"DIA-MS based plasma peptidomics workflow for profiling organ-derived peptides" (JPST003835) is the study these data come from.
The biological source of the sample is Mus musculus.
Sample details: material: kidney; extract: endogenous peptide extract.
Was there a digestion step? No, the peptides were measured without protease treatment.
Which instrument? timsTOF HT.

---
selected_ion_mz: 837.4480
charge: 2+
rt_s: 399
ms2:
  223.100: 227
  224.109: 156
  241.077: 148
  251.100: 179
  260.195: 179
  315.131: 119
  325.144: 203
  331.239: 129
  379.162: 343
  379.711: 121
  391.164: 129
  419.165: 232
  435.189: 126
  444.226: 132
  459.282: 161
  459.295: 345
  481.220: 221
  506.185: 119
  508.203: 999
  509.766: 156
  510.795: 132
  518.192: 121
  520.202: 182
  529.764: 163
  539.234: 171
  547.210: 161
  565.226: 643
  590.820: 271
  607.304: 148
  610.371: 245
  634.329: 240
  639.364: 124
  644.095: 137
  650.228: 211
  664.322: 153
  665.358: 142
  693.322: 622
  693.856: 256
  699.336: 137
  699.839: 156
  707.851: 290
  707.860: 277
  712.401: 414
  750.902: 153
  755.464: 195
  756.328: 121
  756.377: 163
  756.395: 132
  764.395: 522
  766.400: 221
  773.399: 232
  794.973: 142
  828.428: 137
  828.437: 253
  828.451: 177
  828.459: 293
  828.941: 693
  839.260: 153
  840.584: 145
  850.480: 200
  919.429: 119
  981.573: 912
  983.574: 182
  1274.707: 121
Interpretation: SYQEGKPEPAKQALK
Certainty: confident, 99%
PTMs: none
Molecular formula: C74H120N20O24
Calculated mass: 1672.8784 Da
Error: +1.8 ppm
Bond coverage: 10 of 14
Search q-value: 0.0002
Taxon: Mus musculus
Neutral mass: 1672.881 Da
Residues the ladder does not order: S1-Y2, P7-E8, P9-K11
Peak annotations:
mz,ion
251.100,b2
260.195,y2
315.131,internal QEG
331.239,y3
379.162,b3
459.295,y4
508.203,b4
547.210,b5-H2O
565.226,b5
639.364,y12-H2O(2+)
693.322,b6
699.336,b13-NH3(2+)
699.839,b13-NH3(2+) M+1
707.851,b13(2+)
712.401,y13(2+)
764.395,b14(2+)
828.437,p-H2O(2+)
828.941,p-NH3(2+)
919.429,b8
981.573,y9